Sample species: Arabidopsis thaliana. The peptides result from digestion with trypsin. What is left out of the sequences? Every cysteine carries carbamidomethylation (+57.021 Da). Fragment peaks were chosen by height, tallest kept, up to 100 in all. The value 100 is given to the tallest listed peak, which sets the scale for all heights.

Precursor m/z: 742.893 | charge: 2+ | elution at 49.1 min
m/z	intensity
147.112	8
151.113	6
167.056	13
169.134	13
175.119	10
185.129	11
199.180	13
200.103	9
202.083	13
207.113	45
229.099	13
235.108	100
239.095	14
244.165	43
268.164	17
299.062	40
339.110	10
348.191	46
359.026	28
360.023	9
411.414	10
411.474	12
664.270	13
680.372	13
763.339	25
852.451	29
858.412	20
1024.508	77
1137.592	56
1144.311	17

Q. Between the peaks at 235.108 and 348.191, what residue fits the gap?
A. Spacing 113.083 -> leucine or isoleucine (L/I), residue mass 113.084.

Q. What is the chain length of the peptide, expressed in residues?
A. It has 13 residues.

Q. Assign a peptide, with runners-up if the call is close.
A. YALLGDFNFTVPK
Match confidence: confident

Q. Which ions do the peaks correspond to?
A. 147.112 = y1; 185.129 = int AL; 207.113 = a2; 235.108 = b2; 244.165 = y2; 348.191 = b3; 852.451 = y7; 1024.508 = y9; 1137.592 = y10

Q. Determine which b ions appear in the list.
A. b2 and b3.

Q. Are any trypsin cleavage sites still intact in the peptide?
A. No missed cleavages.